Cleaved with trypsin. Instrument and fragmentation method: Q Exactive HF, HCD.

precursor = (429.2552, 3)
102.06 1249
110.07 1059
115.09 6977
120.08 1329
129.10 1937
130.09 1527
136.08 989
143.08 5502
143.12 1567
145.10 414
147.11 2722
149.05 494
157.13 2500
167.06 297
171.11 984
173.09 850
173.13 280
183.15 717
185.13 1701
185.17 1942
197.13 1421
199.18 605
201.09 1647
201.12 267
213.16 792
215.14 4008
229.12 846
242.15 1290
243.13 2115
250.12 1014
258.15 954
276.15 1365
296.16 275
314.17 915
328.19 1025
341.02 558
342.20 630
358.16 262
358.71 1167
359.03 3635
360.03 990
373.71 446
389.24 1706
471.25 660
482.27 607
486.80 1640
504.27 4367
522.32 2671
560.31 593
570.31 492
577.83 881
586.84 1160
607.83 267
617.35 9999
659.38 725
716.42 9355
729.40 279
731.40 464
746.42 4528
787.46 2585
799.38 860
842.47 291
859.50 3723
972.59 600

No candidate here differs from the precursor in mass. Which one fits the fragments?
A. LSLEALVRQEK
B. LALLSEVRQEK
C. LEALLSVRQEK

Candidate C. b and y ions matched: 6 for A, 6 for B and 13 for C.

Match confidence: 0.99
Assignments: [(102.06, "imm E"), (129.10, "y1-18"), (130.09, "y1-17"), (147.11, "y1"), (215.14, "a2"), (243.13, "b2"), (258.15, "y2-18"), (276.15, "y2"), (296.16, "b3-18"), (314.17, "b3"), (373.71, "y6(2+)"), (486.80, "y8(2+)"), (522.32, "y9(2+)"), (560.31, "y4"), (577.83, "y10-18(2+)"), (586.84, "y10(2+)"), (659.38, "y5"), (746.42, "y6"), (842.47, "y7-17"), (859.50, "y7"), (972.59, "y8")]